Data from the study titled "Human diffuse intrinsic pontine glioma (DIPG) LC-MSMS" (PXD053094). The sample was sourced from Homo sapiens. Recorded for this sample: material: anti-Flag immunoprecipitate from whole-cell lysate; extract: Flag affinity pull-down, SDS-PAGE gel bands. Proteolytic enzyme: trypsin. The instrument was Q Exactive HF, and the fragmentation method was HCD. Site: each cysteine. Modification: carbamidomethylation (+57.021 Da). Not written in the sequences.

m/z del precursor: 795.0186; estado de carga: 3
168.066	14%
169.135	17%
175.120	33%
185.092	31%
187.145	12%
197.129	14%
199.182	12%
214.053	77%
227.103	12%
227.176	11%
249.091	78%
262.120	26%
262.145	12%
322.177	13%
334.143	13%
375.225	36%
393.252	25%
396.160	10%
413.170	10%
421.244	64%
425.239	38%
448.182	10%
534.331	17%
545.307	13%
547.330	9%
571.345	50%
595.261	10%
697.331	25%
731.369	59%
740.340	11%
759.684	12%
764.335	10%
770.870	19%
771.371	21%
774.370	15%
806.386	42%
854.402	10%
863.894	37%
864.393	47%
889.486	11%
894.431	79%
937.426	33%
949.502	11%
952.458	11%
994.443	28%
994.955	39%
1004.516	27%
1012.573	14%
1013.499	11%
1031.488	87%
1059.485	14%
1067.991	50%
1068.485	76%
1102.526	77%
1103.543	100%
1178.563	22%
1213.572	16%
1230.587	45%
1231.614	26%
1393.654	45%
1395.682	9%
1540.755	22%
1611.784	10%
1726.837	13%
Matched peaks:
ion	m/z
y1+	175.12
y4+	545.31
y6+	731.37
y7+	894.43
y8+	1031.49
y9+	1102.53
y10+	1230.59
y11+	1393.65
y11++	697.33
y12++	770.87
y13+	1611.78
y13++	806.39
y14++	863.89
y15++	937.43
y16++	994.44
y17++	1067.99
b2+	249.09
b3+	396.16
y8-H2O+	1013.50
y10-NH3+	1213.57
y17-NH3++	1059.49
b2-CH4SO+	185.09
internal FN	262.12
internal FDA	334.14
internal NFDA	448.18
y12++ isotope	771.37
y14++ isotope	864.39
y17++ isotope	1068.49
First choice: TM[Oxidation]FNFDAFYQAHYGEQLER
Confidence in the match: 99%
Could also be: none in contention
Formula: C108H147N27O33S
Calculated monoisotopic mass: 2382.0375 Da
Precursor mass error: -1.5 ppm
Share of listed intensity explained: 56%
Cleavages seen: 14 of 18
Species: Homo sapiens
Residues whose order the peaks leave open: T1-M2, G14-E15, Q16-E18